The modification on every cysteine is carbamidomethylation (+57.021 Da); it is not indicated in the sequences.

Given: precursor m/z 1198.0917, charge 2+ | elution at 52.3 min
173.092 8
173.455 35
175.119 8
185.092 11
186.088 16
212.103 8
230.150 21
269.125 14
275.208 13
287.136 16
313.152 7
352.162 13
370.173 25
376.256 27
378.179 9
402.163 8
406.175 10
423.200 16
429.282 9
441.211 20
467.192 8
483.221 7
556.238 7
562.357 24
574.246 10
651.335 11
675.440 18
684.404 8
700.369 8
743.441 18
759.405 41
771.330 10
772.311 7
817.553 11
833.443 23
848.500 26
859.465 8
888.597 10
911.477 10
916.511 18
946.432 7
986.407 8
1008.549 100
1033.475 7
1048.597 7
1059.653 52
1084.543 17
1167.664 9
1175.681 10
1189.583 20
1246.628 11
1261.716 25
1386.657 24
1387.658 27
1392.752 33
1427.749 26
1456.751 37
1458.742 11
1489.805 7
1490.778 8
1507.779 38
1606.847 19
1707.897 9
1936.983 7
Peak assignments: y(2)+ +KK 275.208 | y(3)+ +T 376.256 | y(5)+ +SV 562.357 | y(6)+ +I 675.440 | y(7)+ +K(+14.02) 817.553 | y(8)+ +A 888.597 | y(10)+ +GN 1059.653 | y(12)+ +SD 1261.716 | y(13)+ +M 1392.752 | y(14)+ +D 1507.779 | y(15)+ +V 1606.847 | y(16)+ +T 1707.897 | y(17)++ +N 911.477 | y(18)+ +D 1936.983 | b(3)+ +GGA 186.088 | b(4)+ +T 287.136 | b(7)+ +TAD 574.246 | b(4)-H2O+ 269.125 | b(5)-H2O+ 370.173 | b(6)-H2O+ 441.211 | b(7)-H2O+ 556.238 | b(9)-H2O+ 771.330 | b(9)-NH3+ 772.311 | b(11)-NH3+ 986.407 | prec-NH3++ 1189.583 | internal AT 173.092 | internal TK 230.150 | internal TADN 402.163
Shortlist:
1. GGATTADNTVDMSDGNAK(+14.02)ISVTKK [90%]
Molecular formula: C97H167N29O39S | Calculated monoisotopic mass: 2394.1697 Da | Explained intensity: 44% | Source protein: Outer membrane autotransporter barrel domain protein (HMPREF0397_1639, D5REK4) | Location: 1478-1501 | Protein's organism: Fusobacterium nucleatum | Measured neutral mass: 2394.169 Da | Order taken from the database: G1-A3, T5-A6, S13-D14, G15-N16, S20-V21

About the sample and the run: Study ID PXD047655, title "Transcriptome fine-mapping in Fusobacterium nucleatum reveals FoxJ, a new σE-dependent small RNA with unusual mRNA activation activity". The sample is from Fusobacterium nucleatum subsp. nucleatum ATCC 23726. The sample: strain: ATCC 23726; material: cells; genome: NZ_CP028109.1. Digestion enzyme: trypsin. Precursors were fragmented using HCD; instrument: Orbitrap Fusion.